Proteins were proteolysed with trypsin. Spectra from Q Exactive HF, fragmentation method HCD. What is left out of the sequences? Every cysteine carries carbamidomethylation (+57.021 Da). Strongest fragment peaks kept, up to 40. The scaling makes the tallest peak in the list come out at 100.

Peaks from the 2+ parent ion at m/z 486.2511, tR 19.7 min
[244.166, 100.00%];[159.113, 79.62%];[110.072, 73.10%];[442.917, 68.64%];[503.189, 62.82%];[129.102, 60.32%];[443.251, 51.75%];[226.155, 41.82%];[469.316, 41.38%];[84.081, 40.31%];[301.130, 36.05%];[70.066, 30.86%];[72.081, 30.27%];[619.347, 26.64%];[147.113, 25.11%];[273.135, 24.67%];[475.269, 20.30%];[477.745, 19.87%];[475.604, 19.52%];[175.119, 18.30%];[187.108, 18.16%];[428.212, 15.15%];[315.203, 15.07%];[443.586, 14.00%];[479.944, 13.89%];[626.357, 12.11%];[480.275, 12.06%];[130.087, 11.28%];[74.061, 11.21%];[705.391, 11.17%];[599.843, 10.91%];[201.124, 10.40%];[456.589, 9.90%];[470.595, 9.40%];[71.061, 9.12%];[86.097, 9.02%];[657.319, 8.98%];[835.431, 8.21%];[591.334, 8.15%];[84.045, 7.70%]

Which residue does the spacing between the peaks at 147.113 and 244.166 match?
Taking the difference yields 97.053, in agreement with proline (P), residue mass 97.053.

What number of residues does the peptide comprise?
The peptide has 8 residues.

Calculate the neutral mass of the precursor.
From (m/z − 1.00728) × 2 we get 970.488 Da.

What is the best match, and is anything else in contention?
HYSDPKPK 0.98

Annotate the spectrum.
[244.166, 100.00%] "y2";[159.113, 79.62%] "?";[110.072, 73.10%] "imm(H)";[442.917, 68.64%] "?";[503.189, 62.82%] "b4";[129.102, 60.32%] "y1-H2O";[443.251, 51.75%] "?";[226.155, 41.82%] "y2-H2O";[469.316, 41.38%] "y4";[84.081, 40.31%] "imm(K-NH3)";[301.130, 36.05%] "b2";[70.066, 30.86%] "imm(P)";[72.081, 30.27%] "?";[619.347, 26.64%] "?";[147.113, 25.11%] "y1";[273.135, 24.67%] "a2";[475.269, 20.30%] "?";[477.745, 19.87%] "?";[475.604, 19.52%] "?";[175.119, 18.30%] "?";[187.108, 18.16%] "?";[428.212, 15.15%] "internal-SDPK";[315.203, 15.07%] "?";[443.586, 14.00%] "?";[479.944, 13.89%] "?";[626.357, 12.11%] "?";[480.275, 12.06%] "?";[130.087, 11.28%] "y1-NH3";[74.061, 11.21%] "?";[705.391, 11.17%] "?";[599.843, 10.91%] "?";[201.124, 10.40%] "?";[456.589, 9.90%] "?";[470.595, 9.40%] "?";[71.061, 9.12%] "?";[86.097, 9.02%] "?";[657.319, 8.98%] "?";[835.431, 8.21%] "?";[591.334, 8.15%] "?";[84.045, 7.70%] "?"

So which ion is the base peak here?
You are looking at y2 at m/z 244.166, which corresponds to the last 2 residues (PK), charge 1+.

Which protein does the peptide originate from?
RNA-binding protein 10 (RBM10, P98175), residues 205 to 212.

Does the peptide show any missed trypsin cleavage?
None present.

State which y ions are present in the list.
y1, y2 and y4.